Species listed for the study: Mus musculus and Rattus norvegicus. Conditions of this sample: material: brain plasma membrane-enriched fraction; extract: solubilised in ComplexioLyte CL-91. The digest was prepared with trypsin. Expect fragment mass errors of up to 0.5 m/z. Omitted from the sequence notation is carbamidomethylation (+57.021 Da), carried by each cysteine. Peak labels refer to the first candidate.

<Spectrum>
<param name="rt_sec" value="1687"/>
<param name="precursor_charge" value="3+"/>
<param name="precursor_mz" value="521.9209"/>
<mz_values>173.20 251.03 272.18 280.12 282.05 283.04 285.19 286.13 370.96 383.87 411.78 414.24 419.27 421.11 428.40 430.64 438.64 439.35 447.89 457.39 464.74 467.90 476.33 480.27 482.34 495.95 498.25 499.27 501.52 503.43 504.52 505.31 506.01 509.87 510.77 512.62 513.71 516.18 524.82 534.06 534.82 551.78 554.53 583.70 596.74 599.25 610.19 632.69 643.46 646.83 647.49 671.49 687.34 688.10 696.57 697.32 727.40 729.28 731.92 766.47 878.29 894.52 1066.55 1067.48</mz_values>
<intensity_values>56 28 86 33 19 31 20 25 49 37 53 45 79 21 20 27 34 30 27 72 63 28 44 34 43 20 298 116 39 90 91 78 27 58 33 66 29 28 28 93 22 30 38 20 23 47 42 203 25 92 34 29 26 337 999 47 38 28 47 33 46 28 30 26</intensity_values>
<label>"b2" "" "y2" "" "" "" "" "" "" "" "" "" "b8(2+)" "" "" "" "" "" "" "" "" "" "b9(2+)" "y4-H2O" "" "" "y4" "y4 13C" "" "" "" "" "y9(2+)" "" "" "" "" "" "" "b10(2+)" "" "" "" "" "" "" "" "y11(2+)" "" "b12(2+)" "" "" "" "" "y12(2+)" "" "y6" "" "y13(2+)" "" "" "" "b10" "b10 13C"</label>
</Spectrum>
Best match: TAQRPPGENDPEPR
Confidence: 99%
Elemental formula: C64H102N22O24
Error: -1.8 ppm
Explained intensity: 52%
Source protein: Receptor-type tyrosine-protein phosphatase N2 (Ptprn2, Q63475)
Location: 246-259
Order taken from the database: R4-P5, P6-E8, P11-E12, P13-R14